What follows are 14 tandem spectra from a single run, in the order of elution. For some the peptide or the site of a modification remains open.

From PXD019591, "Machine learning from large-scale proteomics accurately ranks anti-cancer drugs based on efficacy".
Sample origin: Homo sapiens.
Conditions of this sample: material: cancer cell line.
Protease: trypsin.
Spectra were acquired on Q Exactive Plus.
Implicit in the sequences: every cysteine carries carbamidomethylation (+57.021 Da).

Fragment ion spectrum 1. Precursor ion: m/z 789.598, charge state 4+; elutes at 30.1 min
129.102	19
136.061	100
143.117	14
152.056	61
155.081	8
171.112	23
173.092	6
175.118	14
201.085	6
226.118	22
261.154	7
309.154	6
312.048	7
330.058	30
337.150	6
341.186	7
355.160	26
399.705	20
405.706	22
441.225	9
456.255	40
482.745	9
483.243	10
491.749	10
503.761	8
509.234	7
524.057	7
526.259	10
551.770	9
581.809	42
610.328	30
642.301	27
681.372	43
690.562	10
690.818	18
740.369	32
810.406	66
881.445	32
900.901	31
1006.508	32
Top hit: RVAEPGAEATSSTGEES[+79.9663]GSEHPPAVPM[+15.9949]HNK (unlikely); else RVAEPGAEATSSTGEESGS[+79.9663]EHPPAVPM[+15.9949]HNK (unlikely); else RVAEPGAEATS[+79.9663]STGEESGSEHPPAVPM[+15.9949]HNK (unlikely); else RVAEPGAEATSS[+79.9663]TGEESGSEHPPAVPM[+15.9949]HNK (unlikely)
Matched peaks under the best match: 261.154 is y2, 642.301 is y5, 1006.508 is y9, 503.761 is y9++, 456.255 is b4, 610.328 is b6, 341.186 is b7++, 810.406 is b8, 405.706 is b8++, 881.445 is b9, 441.225 is b9++, 491.749 is b10++, 129.102 is y1-H2O, 900.901 is y17-H3PO4++, 482.745 is b10-H2O++, 526.259 is b11-H2O++, 143.117 is internal VA-CO, 155.081 is internal PG, 171.112 is internal VA, 173.092 is internal AT, 201.085 is internal AE, 226.118 is internal PGA, 355.160 is internal AEPG, 483.243 is b10-H2O++ 13C

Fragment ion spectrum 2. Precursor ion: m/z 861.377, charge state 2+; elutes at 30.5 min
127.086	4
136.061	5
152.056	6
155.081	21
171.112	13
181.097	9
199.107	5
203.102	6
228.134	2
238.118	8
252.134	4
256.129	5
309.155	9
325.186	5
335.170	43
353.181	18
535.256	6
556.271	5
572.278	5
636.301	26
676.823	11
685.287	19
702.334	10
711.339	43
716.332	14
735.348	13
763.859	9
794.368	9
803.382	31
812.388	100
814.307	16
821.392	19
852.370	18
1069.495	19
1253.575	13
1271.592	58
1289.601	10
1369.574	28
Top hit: PGPTPSGTNVGSSGRS[+79.9663]PS (probable)
Order not fixed by the main ion series: P1-G2, P5-V10, G11-R15, P17-S18
Matched peaks: 203.102 is y2, 814.307 is y8, 1369.574 is y14, 685.287 is y14++, 155.081 is b2, 252.134 is b3, 353.181 is b4, 676.823 is b15++, 572.278 is y6-H3PO4, 716.332 is y8-H3PO4, 1271.592 is y14-H3PO4, 636.301 is y14-H3PO4++, 735.348 is y16-H3PO4++, 763.859 is y17-H3PO4++, 335.170 is b4-H2O, 711.339 is b16-H3PO4++, 127.086 is a2, 325.186 is a4, 812.388 is prec-H3PO4++, 852.370 is prec-H2O++, 171.112 is internal PT-CO, 181.097 is internal PT-H2O, 199.107 is internal PT, 238.118 is internal GPT-H2O, 256.129 is internal GPT, 556.271 is internal PSGTNV

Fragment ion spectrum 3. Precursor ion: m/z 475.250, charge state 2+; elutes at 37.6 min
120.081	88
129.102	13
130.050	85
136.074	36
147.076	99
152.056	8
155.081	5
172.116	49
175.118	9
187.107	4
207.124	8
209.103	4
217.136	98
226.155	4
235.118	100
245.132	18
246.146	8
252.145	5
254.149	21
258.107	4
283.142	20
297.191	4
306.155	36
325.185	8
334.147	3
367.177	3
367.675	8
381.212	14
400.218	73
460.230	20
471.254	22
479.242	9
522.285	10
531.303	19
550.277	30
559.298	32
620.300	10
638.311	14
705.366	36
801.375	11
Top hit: MLPHAPGVQ (confident)
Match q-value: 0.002 | Order not fixed by the main ion series: M1-L2, P3-H4, P6-G7
Matched peaks: 147.076 is y1, 246.146 is y2, 400.218 is y4, 471.254 is y5, 705.366 is y7, 245.132 is b2, 479.242 is b4, 550.277 is b5, 130.050 is y1-NH3, 217.136 is a2, 522.285 is a5, 155.081 is internal PG, 207.124 is internal PH-CO, 209.103 is internal HA, 235.118 is internal PH, 254.149 is internal PGV, 306.155 is internal PHA, 325.185 is internal APGV, 460.230 is internal PHAPG, 559.298 is internal PHAPGV

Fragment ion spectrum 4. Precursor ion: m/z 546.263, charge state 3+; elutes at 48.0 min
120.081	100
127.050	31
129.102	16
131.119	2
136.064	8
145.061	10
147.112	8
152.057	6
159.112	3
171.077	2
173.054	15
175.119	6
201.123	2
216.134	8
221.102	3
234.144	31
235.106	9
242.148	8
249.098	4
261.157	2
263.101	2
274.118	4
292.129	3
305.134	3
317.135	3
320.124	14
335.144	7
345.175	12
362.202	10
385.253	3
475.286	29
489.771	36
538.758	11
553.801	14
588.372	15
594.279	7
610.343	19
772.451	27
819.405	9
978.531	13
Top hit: GDFLQHS[+79.9663]PSILQSK (confident)
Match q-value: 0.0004 | Order not fixed by the main ion series: G1-D2, L4-Q5, H6-S7, P8-S9
Matched peaks: 147.112 is y1, 234.144 is y2, 362.202 is y3, 475.286 is y4, 588.372 is y5, 772.451 is y7, 538.758 is y9++, 173.054 is b2, 320.124 is b3, 129.102 is y1-H2O, 216.134 is y2-H2O, 345.175 is y3-NH3, 978.531 is y9-H3PO4, 489.771 is y9-H3PO4++, 553.801 is y10-H3PO4++, 594.279 is y10-NH3++, 610.343 is y11-H3PO4++, 145.061 is a2, 292.129 is a3, 201.123 is internal SI, 235.106 is internal DF-CO, 242.148 is internal LQ, 261.157 is internal FL, 263.101 is internal DF, 120.081 is imm F

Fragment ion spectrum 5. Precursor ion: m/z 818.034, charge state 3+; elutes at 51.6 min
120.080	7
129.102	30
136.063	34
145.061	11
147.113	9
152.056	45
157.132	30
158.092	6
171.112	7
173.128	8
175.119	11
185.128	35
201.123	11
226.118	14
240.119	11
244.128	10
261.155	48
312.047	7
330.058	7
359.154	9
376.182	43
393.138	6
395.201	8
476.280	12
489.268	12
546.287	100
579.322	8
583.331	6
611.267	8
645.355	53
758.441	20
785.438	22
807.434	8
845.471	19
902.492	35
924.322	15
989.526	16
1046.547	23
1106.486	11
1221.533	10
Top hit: LAISGHLDS[+79.9663]DDDSGSGSLVGIDNK (probable); else LAISGHLDSDDDS[+79.9663]GSGSLVGIDNK (unlikely)
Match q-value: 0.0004 | Order not fixed by the main ion series: L1-A2, I3-H6, L7-D8, S9-S13
Matched peaks under the best match: 147.113 is y1, 261.155 is y2, 376.182 is y3, 489.268 is y4, 546.287 is y5, 645.355 is y6, 758.441 is y7, 845.471 is y8, 902.492 is y9, 989.526 is y10, 1046.547 is y11, 185.128 is b2, 579.322 is b6, 807.434 is b8, 129.102 is y1-H2O, 244.128 is y2-NH3, 359.154 is y3-NH3, 1221.533 is b12-H3PO4, 611.267 is b12-H3PO4++, 157.132 is a2, 145.061 is internal SG, 171.112 is internal GI, 173.128 is internal IS-CO, 201.123 is internal IS, 395.201 is internal ISGH

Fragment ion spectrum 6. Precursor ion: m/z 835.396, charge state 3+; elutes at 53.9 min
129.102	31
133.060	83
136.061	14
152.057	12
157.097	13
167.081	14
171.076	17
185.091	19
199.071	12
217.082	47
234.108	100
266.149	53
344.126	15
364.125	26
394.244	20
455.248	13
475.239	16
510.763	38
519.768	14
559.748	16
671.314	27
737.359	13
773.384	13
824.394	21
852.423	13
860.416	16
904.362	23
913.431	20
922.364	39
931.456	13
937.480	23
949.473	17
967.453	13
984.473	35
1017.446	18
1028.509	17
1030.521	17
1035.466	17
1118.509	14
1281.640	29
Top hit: S[+79.9663]PVKPMDSITSPSIAELHNSVTN (confident)
Order not fixed by the main ion series: S1-V3, K4-S8, T10-S11, P12-I14, E16-L17, H18-V21
Matched peaks: 133.060 is y1, 234.108 is y2, 671.314 is y6, 913.431 is y8, 984.473 is y9, 1281.640 is y12, 364.125 is b3, 922.364 is b8, 1035.466 is b9, 217.082 is y2-NH3, 967.453 is y9-NH3, 167.081 is b2-H3PO4, 266.149 is b3-H3PO4, 394.244 is b4-H3PO4, 737.359 is b7-H3PO4, 824.394 is b8-H3PO4, 904.362 is b8-H2O, 937.480 is b9-H3PO4, 1017.446 is b9-H2O, 519.768 is b10-H3PO4++, 559.748 is b10-H2O++, 157.097 is internal SP-CO, 185.091 is internal SP, 344.126 is internal PMD

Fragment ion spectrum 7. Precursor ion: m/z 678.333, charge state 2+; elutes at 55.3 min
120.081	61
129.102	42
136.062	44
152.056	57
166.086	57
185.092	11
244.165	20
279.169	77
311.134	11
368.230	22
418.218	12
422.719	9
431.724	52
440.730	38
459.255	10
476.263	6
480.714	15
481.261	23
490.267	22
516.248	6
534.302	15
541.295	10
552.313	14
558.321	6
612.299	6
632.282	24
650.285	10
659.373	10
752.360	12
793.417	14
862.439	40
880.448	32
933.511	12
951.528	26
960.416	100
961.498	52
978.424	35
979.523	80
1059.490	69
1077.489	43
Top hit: KVASPS[+79.9663]PSGSVLF (possible); else KVAS[+79.9663]PSPSGSVLF (unlikely)
Matched peaks under the best match: 166.086 is y1, 279.169 is y2, 650.285 is b6, 978.424 is b10, 1077.489 is b11, 368.230 is b4-H2O, 552.313 is b6-H3PO4, 632.282 is b6-H2O, 793.417 is b9-H3PO4, 880.448 is b10-H3PO4, 960.416 is b10-H2O, 440.730 is b10-H3PO4++, 480.714 is b10-H2O++, 979.523 is b11-H3PO4, 1059.490 is b11-H2O, 490.267 is b11-H3PO4++, 185.092 is internal SP, 541.295 is internal PSGSVL, 120.081 is imm F

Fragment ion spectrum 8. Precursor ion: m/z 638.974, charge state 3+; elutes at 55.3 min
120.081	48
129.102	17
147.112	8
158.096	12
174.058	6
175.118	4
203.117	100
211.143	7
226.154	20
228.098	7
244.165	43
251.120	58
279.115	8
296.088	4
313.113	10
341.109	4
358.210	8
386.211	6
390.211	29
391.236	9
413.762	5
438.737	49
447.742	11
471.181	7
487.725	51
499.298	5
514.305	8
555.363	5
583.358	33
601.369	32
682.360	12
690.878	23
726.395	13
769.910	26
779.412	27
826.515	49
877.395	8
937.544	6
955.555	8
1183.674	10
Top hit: FMSAS[+79.9663]QDLEPKPLFPK (confident)
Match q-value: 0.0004 | Order not fixed by the main ion series: F1-M2, S3-Q6, D7-L8, P10-K11, P12-L13
Matched peaks: 147.112 is y1, 244.165 is y2, 391.236 is y3, 601.369 is y5, 826.515 is y7, 413.762 is y7++, 955.555 is y8, 1183.674 is y10, 279.115 is b2, 129.102 is y1-H2O, 226.154 is y2-H2O, 937.544 is y8-H2O, 690.878 is y12-H3PO4++, 726.395 is y13-H3PO4++, 769.910 is y14-H3PO4++, 251.120 is a2, 211.143 is internal PL, 358.210 is internal PLF, 583.358 is internal PKPLF, 120.081 is imm F

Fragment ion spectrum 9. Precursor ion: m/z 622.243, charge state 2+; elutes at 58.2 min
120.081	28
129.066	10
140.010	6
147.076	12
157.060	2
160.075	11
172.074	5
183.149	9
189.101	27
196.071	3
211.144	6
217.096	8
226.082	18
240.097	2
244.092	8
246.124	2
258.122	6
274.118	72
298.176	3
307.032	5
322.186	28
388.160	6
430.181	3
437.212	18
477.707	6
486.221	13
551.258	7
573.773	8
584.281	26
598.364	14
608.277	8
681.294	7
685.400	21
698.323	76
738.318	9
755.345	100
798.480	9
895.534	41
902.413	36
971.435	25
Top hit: SSS[+79.9663]FGNFDRF (probable); else SS[+79.9663]SFGNFDRF (unlikely)
Order not fixed by the main ion series: S1-S3, R9-F10
Matched peaks under the best match: 322.186 is y2, 437.212 is y3, 584.281 is y4, 698.323 is y5, 755.345 is y6, 902.413 is y7, 681.294 is y5-NH3, 738.318 is y6-NH3, 971.435 is y8-H3PO4, 486.221 is y8-H3PO4++, 157.060 is b2-H2O, 244.092 is b3-H3PO4, 147.076 is a2, 120.081 is imm F

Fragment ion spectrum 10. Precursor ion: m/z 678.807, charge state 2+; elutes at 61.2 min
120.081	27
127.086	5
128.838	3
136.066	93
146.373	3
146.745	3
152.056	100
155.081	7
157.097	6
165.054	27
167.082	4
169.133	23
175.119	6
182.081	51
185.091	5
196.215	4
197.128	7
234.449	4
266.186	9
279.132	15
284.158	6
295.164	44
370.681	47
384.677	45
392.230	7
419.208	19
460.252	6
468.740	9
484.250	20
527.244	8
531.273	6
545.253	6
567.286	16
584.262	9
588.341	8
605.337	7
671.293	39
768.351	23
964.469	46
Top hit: SPSSSVGS[+79.9663]PPVLY (probable)
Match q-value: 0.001 | Order not fixed by the main ion series: S1-P2, S3-V6, G7-S8, P9-V11
Matched peaks: 182.081 is y1, 295.164 is y2, 588.341 is y5, 185.091 is b2, 545.253 is b6, 167.082 is b2-H2O, 527.244 is b6-H2O, 584.262 is b7-H2O, 671.293 is b8-H3PO4, 768.351 is b9-H3PO4, 964.469 is b11-H3PO4, 157.097 is a2

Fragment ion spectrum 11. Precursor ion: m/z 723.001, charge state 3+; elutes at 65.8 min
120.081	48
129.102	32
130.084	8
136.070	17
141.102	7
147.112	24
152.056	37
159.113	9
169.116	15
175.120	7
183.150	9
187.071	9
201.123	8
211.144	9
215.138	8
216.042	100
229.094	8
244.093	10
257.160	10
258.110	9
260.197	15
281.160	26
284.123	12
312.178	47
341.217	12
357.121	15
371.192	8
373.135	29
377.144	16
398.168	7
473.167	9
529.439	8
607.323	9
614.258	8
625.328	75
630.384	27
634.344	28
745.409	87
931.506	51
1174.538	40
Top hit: FDNVSSTELY[+79.9663]SVDQELLK (probable)
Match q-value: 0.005 | Order not fixed by the main ion series: F1-N3, V4-L9, S11-V12, Q14-L16
Matched peaks: 147.112 is y1, 260.197 is y2, 630.384 is y5, 745.409 is y6, 931.506 is y8, 1174.538 is y9, 377.144 is b3, 129.102 is y1-H2O, 130.084 is y1-NH3, 371.192 is internal QEL, 373.135 is internal DQE, 120.081 is imm F, 216.042 is imm Y(ph)

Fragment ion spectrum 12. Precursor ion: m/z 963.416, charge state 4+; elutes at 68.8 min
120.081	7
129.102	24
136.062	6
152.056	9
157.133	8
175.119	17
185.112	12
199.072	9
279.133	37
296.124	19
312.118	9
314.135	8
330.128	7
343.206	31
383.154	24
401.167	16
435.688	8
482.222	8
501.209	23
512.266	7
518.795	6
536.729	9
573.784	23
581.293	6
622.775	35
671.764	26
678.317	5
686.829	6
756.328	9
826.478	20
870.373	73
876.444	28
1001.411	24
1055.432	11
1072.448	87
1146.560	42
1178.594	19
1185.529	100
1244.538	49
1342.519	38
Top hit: HNLFEDNMALPSES[+79.9663]VSSLTDLKPPTGS[+79.9663]NQAS[+79.9663]PAR (unlikely); else HNLFEDNMALPSESVS[+79.9663]SLTDLKPPTGS[+79.9663]NQAS[+79.9663]PAR (unlikely); else HNLFEDNMALPSESVSS[+79.9663]LTDLKPPTGS[+79.9663]NQAS[+79.9663]PAR (unlikely); else HNLFEDNMALPS[+79.9663]ESVSSLTDLKPPTGS[+79.9663]NQAS[+79.9663]PAR (unlikely)
Matched peaks under the best match: 175.119 is y1, 343.206 is y3, 1342.519 is y12, 671.764 is y12++, 512.266 is b4, 756.328 is b6, 870.373 is b7, 435.688 is b7++, 1001.411 is b8, 501.209 is b8++, 1072.448 is b9, 536.729 is b9++, 1185.529 is b10, 1244.538 is y12-H3PO4, 622.775 is y12-H3PO4++, 686.829 is y13-H3PO4++, 1055.432 is b9-NH3, 296.124 is internal PSE-H2O, 314.135 is internal PSE, 120.081 is imm F

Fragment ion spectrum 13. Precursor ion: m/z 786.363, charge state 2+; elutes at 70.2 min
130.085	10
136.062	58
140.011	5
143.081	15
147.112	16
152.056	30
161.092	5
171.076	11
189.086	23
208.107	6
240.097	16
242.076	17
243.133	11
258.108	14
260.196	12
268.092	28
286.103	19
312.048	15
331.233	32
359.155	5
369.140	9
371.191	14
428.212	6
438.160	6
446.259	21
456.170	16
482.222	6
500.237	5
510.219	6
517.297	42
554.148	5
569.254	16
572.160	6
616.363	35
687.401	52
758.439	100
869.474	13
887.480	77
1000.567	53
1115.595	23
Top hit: STS[+79.9663]TDLEAAVADALK (probable); else ST[+79.9663]STDLEAAVADALK (unlikely)
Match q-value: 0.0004 | Order not fixed by the main ion series: S1-T2, S3-T4
Matched peaks under the best match: 147.112 is y1, 260.196 is y2, 331.233 is y3, 446.259 is y4, 517.297 is y5, 616.363 is y6, 687.401 is y7, 758.439 is y8, 887.480 is y9, 1000.567 is y10, 1115.595 is y11, 189.086 is b2, 572.160 is b5, 130.085 is y1-NH3, 869.474 is y9-H2O, 171.076 is b2-H2O, 258.108 is b3-H3PO4, 359.155 is b4-H3PO4, 554.148 is b5-H2O, 161.092 is a2, 143.081 is internal AA, 243.133 is internal LE, 371.191 is internal EAAV

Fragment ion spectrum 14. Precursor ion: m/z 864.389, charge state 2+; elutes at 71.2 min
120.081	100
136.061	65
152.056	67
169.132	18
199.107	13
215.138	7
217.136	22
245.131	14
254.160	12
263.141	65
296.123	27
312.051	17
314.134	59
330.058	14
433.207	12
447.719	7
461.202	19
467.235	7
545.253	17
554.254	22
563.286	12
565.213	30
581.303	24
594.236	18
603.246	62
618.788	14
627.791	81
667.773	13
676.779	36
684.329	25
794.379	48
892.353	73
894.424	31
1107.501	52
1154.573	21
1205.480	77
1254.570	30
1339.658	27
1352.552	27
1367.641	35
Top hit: SGS[+79.9663]PRPTEPTDFLML (likely); else S[+79.9663]GSPRPTEPTDFLML (unlikely)
Matched peaks under the best match: 263.141 is y2, 565.213 is b5, 892.353 is b8, 1205.480 is b11, 603.246 is b11++, 1352.552 is b12, 676.779 is b12++, 245.131 is y2-H2O, 467.235 is b5-H3PO4, 794.379 is b8-H3PO4, 1107.501 is b11-H3PO4, 554.254 is b11-H3PO4++, 594.236 is b11-H2O++, 1254.570 is b12-H3PO4, 627.791 is b12-H3PO4++, 667.773 is b12-H2O++, 684.329 is b13-H3PO4++, 199.107 is internal PT, 254.160 is internal PR, 296.123 is internal PTD-H2O, 314.134 is internal PTD, 461.202 is internal PTDF, 581.303 is internal PRPTE, 120.081 is imm F